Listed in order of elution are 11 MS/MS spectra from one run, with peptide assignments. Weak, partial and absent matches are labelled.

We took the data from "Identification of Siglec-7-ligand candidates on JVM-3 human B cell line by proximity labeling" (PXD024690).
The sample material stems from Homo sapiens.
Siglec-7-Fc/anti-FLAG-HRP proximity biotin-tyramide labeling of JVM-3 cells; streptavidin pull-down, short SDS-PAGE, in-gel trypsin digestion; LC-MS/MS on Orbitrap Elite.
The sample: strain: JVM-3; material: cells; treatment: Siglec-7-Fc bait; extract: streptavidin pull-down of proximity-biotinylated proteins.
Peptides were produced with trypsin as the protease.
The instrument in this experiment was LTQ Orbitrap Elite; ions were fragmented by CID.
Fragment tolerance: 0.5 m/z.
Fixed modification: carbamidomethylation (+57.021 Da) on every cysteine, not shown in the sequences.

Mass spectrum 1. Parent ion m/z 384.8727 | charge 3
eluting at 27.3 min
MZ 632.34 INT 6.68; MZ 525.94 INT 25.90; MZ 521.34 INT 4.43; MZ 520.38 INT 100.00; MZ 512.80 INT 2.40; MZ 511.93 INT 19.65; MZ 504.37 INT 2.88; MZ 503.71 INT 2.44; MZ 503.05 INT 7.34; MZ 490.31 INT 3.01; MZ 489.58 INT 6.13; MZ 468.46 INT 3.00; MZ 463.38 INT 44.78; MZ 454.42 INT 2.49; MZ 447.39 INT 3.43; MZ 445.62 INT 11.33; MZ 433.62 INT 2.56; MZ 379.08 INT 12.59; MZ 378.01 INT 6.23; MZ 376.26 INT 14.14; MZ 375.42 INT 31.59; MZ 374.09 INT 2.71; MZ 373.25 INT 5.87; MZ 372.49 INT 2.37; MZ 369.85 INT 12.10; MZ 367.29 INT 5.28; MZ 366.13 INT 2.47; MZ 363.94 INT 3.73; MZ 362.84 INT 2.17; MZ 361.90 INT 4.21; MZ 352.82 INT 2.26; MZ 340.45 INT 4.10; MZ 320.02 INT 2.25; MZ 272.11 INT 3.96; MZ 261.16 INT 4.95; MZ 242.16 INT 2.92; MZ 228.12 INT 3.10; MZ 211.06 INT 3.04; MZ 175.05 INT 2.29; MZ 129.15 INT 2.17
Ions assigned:
463.38 → y7^2
520.38 → y8^2 +N
228.12 → b2 +LN
447.39 → b7^2
379.08 → precursor-H2O^3
Shortlist: {"LNK(fo)HEENLK": "fairly high"}
Modified residues: formylation on K3
Elemental formula: C49H81N15O17
Theoretical neutral mass: 1151.5935 Da
From protein: Large ribosomal subunit protein uL29 (RPL35, P42766)
Location: 95-103

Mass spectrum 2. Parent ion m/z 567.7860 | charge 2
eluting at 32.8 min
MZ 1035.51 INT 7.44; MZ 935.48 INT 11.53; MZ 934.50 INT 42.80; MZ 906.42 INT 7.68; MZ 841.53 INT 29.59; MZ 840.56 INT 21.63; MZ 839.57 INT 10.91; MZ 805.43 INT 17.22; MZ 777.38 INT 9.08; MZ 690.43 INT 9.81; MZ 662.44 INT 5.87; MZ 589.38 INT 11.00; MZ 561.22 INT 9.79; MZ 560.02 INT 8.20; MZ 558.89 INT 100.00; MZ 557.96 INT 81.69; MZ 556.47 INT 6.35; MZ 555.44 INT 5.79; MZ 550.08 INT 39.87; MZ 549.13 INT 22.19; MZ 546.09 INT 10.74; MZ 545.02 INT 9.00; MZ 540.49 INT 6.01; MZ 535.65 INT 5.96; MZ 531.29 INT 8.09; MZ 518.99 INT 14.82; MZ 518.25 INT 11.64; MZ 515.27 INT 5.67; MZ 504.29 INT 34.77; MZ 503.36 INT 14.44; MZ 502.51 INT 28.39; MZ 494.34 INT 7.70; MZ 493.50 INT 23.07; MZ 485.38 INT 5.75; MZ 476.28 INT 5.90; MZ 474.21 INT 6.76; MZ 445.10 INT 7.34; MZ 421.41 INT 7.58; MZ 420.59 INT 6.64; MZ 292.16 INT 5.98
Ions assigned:
502.51 → y4
589.38 → y5 +S
690.43 → y6 +T
805.43 → y7 +D
934.50 → y8 +E
1035.51 → y9 +T
445.10 → b4
485.38 → y4-NH3
518.25 → y9^2 or a5
558.89 → precursor-H2O^2
935.48 → y8 M+1
Shortlist: {"VTEDTSS(fo)VLR": "low", "VTEDTS(fo)SVLR": "very low", "VTEDT(fo)SSVLR": "very low"}
From protein: Propionyl-CoA carboxylase alpha chain, mitochondrial (PCCA, P05165)
Location: 654-663

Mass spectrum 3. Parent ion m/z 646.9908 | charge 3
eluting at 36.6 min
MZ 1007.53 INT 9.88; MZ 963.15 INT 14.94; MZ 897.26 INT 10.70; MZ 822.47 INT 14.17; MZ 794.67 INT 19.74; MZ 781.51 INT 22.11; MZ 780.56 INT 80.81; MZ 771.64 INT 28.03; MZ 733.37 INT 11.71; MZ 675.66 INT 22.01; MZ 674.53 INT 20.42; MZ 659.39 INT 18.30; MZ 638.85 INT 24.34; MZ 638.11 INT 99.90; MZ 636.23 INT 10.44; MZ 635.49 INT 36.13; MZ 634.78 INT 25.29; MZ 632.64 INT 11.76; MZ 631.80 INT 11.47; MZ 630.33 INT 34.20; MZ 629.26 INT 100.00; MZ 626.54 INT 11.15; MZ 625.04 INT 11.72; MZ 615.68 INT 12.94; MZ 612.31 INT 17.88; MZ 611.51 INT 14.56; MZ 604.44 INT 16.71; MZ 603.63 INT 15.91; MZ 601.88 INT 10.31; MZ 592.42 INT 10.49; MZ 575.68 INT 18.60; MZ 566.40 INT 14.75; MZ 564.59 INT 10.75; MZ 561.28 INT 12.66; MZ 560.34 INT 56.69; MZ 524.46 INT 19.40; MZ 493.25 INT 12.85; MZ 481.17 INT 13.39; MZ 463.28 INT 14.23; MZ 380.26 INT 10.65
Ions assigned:
674.53 → y11^2
780.56 → y13^2 +PD
380.26 → b3 +(fo)-TLH
592.42 → b5 +PD
611.51 → b11^2
675.66 → b12^2 +K
Shortlist: {"(fo)-TLHPDLGTDKDKEQWK": "very low", "T(fo)LHPDLGTDKDKEQWK": "very low"}

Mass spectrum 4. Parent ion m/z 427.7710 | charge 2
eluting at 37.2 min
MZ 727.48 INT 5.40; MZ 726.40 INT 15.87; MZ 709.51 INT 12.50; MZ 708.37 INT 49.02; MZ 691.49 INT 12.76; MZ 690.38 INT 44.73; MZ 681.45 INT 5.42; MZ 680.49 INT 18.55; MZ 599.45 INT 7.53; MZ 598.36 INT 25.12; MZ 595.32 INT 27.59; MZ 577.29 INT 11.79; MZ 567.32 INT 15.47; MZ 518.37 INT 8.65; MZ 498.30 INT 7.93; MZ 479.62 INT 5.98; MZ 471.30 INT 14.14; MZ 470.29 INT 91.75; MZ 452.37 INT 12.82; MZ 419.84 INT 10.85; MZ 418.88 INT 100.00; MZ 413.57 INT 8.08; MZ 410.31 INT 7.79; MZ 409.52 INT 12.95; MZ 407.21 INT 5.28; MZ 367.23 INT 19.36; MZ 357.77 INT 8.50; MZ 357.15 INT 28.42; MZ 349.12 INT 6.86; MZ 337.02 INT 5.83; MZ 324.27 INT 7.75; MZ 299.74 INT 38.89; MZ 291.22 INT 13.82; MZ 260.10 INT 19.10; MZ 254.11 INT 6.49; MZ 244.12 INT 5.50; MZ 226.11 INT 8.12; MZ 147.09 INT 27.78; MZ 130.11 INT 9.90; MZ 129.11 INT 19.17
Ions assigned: nothing assigned
Shortlist: unknown

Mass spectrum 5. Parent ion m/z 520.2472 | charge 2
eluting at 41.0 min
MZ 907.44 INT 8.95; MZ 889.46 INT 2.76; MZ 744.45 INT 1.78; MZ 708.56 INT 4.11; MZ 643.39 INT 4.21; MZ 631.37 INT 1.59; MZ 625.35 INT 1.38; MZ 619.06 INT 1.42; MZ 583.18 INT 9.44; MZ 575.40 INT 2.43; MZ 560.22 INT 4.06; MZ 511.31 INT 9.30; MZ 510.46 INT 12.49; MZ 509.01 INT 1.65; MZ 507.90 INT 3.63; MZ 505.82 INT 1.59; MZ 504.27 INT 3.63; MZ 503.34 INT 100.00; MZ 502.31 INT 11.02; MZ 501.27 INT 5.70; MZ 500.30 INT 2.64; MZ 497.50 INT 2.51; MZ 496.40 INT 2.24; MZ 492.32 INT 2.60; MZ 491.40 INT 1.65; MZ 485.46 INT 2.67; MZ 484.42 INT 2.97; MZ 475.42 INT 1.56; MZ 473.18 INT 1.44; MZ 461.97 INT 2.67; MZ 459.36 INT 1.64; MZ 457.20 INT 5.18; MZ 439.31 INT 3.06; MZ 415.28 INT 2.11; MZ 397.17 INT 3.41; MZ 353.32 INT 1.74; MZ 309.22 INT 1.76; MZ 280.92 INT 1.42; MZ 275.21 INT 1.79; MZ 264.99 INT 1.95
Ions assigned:
397.17 → y3 +TYN
583.18 → y4 +W
457.20 → b6
643.39 → b7 +W
907.44 → b9 +TY
439.31 → b6-H2O
625.35 → b7-H2O
889.46 → b9-H2O
Shortlist: {"TVAGGAWTYN": "medium"}

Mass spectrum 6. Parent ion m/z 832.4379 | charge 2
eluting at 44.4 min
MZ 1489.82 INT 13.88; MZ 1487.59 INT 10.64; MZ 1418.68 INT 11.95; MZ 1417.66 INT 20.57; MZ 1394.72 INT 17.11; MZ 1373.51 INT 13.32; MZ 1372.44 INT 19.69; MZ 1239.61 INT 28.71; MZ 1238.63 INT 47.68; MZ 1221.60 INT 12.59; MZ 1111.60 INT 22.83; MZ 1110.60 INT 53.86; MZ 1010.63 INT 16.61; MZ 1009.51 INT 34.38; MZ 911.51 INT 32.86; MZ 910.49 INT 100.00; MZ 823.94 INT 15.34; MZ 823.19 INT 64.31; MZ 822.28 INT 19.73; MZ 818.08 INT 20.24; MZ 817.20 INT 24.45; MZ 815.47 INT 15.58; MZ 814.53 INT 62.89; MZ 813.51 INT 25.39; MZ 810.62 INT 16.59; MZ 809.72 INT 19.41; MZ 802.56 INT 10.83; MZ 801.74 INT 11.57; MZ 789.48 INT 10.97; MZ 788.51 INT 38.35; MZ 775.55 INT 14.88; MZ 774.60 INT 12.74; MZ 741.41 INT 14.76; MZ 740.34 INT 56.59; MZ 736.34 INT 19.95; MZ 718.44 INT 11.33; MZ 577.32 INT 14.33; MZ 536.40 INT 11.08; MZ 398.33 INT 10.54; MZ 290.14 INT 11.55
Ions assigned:
290.14 → y2 +DR
577.32 → y5 +SEA
740.34 → y6 +Y
910.49 → y8 +AV
1009.51 → y9 +V
1110.60 → y10 +T
1238.63 → y11 +Q
1394.72 → y13 +GV
1489.82 → b14
1221.60 → y11-NH3
536.40 → b5-H2O
398.33 → a4
823.19 → precursor-H2O^2
741.41 → y6 M+1
911.51 → y8 M+1
1010.63 → y9 M+1
1111.60 → y10 M+1
1239.61 → y11 M+1
Shortlist: {"(fo)-KLGVQTVAVYSEADR": "fairly high"}
Modified residues: formylation on the N-terminus
Elemental formula: C72H118N20O25
Theoretical neutral mass: 1662.8577 Da
From protein: Methylcrotonoyl-CoA carboxylase subunit alpha, mitochondrial (MCCC1, Q96RQ3)
Location: 70-84

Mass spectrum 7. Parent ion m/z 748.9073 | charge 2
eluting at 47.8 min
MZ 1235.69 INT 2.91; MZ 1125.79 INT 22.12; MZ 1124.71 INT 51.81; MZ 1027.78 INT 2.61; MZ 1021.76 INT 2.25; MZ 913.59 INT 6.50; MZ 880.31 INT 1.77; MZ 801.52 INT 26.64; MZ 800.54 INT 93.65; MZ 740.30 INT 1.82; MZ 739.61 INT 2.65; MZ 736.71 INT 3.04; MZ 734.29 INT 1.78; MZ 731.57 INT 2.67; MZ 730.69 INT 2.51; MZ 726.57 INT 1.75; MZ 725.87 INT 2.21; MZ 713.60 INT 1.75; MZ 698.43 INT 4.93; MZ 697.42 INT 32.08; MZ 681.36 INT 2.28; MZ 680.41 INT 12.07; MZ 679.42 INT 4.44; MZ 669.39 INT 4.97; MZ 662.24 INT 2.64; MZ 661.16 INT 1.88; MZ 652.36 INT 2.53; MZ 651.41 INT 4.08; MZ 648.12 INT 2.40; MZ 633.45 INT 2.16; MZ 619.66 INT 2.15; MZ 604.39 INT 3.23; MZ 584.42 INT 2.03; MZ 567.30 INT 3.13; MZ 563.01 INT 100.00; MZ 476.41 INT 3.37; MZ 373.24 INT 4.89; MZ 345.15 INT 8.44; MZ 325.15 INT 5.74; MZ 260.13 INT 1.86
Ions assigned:
476.41 → y4
604.39 → y5 +Q
800.54 → y7 +PV
913.59 → y8 +I
1027.78 → y9 +N
1124.71 → y10 +P
563.01 → y10^2
619.66 → y11^2 +L
648.12 → y12^2 +G
260.13 → b3 +(fo)-SSG
373.24 → b4 +L
584.42 → b6 +PN
697.42 → b7 +I
1021.76 → b10 +PVQ
1235.69 → b12 +TI
567.30 → b6-NH3
679.42 → b7-H2O
680.41 → b7-NH3
345.15 → a4
669.39 → a7
681.36 → b7-NH3 M+1
698.43 → b7 M+1
801.52 → y7 M+1
1125.79 → y10 M+1
Shortlist: {"(fo)-SSGLPNIPVQTISR": "very low", "S(fo)SGLPNIPVQTISR": "very low", "SS(fo)GLPNIPVQTISR": "very low"}
From protein: Transferrin receptor protein 1 (TFRC, P02786)
Location: 326-339

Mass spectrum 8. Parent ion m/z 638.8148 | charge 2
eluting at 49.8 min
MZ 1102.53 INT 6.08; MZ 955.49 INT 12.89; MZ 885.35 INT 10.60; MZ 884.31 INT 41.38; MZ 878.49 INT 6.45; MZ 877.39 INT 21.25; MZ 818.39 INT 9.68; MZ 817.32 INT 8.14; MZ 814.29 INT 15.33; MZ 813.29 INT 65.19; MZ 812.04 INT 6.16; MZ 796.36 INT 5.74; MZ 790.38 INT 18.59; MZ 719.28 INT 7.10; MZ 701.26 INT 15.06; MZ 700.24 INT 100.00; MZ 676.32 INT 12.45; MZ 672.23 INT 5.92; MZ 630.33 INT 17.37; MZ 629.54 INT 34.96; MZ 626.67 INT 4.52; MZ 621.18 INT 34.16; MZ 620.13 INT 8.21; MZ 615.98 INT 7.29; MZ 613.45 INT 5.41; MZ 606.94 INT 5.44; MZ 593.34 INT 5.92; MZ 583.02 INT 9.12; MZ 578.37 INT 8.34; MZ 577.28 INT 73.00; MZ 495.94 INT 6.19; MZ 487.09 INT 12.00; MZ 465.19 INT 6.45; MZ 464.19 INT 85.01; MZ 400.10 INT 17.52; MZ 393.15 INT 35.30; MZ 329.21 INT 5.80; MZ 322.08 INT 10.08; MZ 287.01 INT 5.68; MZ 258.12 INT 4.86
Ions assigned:
322.08 → y2 +M(ox)R
393.15 → y3 +A
464.19 → y4 +A
577.28 → y5 +L
676.32 → y6 +V
790.38 → y7 +N
877.39 → y8 +S
495.94 → y9^2 +L
287.01 → b2 +(fo)-EE
400.10 → b3 +L
487.09 → b4 +S
700.24 → b6 +NV
813.29 → b7 +L
884.31 → b8 +A
955.49 → b9 +A
796.36 → b7-NH3
672.23 → a6
629.54 → precursor-H2O^2
465.19 → y4 M+1
578.37 → y5 M+1
701.26 → b6 M+1
814.29 → b7 M+1
878.49 → y8 M+1
885.35 → b8 M+1
Shortlist: {"(fo)-EELSNVLAAM(ox)R": "fairly high"}
Modified residues: formylation on the N-terminus and oxidation on M10
Elemental formula: C52H89N15O20S
Theoretical neutral mass: 1275.6129 Da
From protein: Large ribosomal subunit protein eL36 (RPL36, Q9Y3U8)
Location: 88-98

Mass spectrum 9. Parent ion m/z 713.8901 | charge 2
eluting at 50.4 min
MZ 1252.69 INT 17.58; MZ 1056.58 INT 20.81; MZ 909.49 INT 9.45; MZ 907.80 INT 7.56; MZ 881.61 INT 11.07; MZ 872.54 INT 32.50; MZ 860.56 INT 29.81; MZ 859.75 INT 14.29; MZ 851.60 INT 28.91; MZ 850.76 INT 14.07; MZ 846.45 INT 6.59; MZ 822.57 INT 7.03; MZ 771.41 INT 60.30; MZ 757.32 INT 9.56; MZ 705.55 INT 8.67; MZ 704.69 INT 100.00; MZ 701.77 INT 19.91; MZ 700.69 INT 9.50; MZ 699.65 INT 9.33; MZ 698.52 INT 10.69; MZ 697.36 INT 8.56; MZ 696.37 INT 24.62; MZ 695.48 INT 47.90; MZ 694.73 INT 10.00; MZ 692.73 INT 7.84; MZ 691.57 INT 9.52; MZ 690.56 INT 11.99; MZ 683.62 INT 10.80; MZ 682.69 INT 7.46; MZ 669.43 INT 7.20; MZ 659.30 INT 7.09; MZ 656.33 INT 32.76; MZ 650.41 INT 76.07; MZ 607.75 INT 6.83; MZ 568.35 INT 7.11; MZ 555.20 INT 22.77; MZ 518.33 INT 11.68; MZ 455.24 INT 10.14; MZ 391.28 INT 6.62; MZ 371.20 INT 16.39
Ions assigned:
371.20 → y3 +PVR
518.33 → y4 +M(ox)
771.41 → y7 +GPV
872.54 → y8 +T
607.75 → y11^2 +TQL
555.20 → b5
656.33 → b6 +T
909.49 → b9 +GPV
1056.58 → b10 +M(ox)
1252.69 → b12 +PV
704.69 → precursor-H2O^2
Shortlist: {"(fo)-LATQLTGPVM(ox)PVR": "fairly high"}
Modified residues: formylation on the N-terminus and oxidation on M10
Elemental formula: C62H107N17O19S
Theoretical neutral mass: 1425.7650 Da
From protein: Large ribosomal subunit protein eL13 (RPL13, P26373)
Location: 146-158

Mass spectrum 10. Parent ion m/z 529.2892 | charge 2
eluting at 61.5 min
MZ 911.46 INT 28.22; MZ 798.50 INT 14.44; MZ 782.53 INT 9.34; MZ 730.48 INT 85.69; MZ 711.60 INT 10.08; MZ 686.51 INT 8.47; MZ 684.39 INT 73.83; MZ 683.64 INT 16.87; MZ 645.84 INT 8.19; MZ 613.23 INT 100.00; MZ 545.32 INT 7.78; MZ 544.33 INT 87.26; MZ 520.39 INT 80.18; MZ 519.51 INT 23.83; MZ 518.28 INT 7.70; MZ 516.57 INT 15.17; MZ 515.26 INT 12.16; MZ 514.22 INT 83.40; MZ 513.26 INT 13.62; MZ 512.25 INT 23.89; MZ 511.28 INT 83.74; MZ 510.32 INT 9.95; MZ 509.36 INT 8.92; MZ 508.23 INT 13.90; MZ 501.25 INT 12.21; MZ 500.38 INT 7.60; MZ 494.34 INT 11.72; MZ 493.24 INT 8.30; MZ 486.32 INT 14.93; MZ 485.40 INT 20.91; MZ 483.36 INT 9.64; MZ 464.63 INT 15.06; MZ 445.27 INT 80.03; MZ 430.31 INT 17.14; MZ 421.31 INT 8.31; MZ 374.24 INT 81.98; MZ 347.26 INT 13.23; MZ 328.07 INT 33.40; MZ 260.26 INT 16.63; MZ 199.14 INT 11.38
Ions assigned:
260.26 → y2 +IK
374.24 → y3 +N
445.27 → y4 +A
544.33 → y5 +V
730.48 → y6 +W
430.31 → y7^2 +E
199.14 → b2 +(fo)-GL
328.07 → b3 +E
514.22 → b4 +W
613.23 → b5 +V
684.39 → b6 +A
798.50 → b7 +N
911.46 → b8 +I
520.39 → precursor-H2O^2
515.26 → b4 M+1
545.32 → y5 M+1
Shortlist: {"(fo)-GLEWVANIK": "fairly high"}
Modified residues: formylation on the N-terminus
Elemental formula: C49H76N12O14
Theoretical neutral mass: 1056.5604 Da
From protein: Immunoglobulin heavy variable 3-7 (IGHV3-7, P01780)
Location: 63-71

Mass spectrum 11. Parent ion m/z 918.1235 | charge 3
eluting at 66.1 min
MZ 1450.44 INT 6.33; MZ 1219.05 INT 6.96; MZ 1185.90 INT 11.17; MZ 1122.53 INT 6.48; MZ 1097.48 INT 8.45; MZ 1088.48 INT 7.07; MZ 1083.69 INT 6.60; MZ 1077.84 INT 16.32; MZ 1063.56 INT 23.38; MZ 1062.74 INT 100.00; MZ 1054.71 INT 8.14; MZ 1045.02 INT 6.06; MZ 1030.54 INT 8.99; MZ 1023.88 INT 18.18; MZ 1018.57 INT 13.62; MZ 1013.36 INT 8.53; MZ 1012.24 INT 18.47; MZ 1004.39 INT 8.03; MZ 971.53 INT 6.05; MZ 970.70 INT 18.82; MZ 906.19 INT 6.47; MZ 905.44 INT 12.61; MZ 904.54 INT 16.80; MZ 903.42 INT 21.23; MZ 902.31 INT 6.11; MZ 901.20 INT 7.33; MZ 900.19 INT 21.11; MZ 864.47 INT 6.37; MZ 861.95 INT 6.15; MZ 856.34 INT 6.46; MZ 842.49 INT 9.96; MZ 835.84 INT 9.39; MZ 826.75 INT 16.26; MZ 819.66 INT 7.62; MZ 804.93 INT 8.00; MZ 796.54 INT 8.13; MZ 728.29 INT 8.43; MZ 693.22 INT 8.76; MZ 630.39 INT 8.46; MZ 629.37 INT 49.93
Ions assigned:
629.37 → y5
728.29 → y6 +V
842.49 → y7 +N
970.70 → y8 +Q
1083.69 → y9 +I
1030.54 → y17^2
1185.90 → y19^2 +YF
693.22 → b5
903.42 → b7 +PI
835.84 → b13^2
1062.74 → b17^2
630.39 → y5 M+1
971.53 → y8 M+1
Shortlist: {"(fo)-EKPYFPIPEEYTFIQNVPLEDR": "very low"}